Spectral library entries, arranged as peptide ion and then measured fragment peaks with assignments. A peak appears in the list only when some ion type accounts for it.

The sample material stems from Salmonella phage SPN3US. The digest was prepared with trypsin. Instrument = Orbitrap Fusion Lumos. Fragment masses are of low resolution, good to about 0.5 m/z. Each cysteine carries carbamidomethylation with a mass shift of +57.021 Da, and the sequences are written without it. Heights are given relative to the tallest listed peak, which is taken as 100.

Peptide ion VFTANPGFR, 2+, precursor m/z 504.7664
120.1,59 F immonium
175.1,5 y1
219.1,69 a2
238.7,2 y4^2
247.1,25 b2
330.2,6 b3-18
348.1,6 b3
379.2,3 y3
401.2,3 b4-18
446.4,11 y8-18^2
459.2,13 y4-17
460.2,2 y4-17 iso1
476.3,44 y4
477.1,4 y4 iso1
495.8,3 precursor-18^2
573.3,3 y5-17
590.3,26 y5
591.4,3 y5 iso1
661.3,35 y6
662.3,3 y6 iso1
744.4,3 y7-18
762.4,100 y7
763.4,11 y7 iso1
891.4,7 y8-18
909.5,16 y8
910.5,2 y8 iso1
Match confidence: secure

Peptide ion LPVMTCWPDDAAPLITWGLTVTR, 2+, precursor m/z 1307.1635
159.1,36 W immonium
175.1,53 y1
183.3,63 a2
211.2,54 b2
310.2,100 b3
375.1,51 y3
441.3,34 b4
476.4,41 y4
684.3,34 b6-18
702.2,59 b6
832.4,71 y7
854.3,33 y16-18^2
888.4,38 b7
933.6,98 y8
1256.7,83 y11
1398.8,42 y13
Match confidence: secure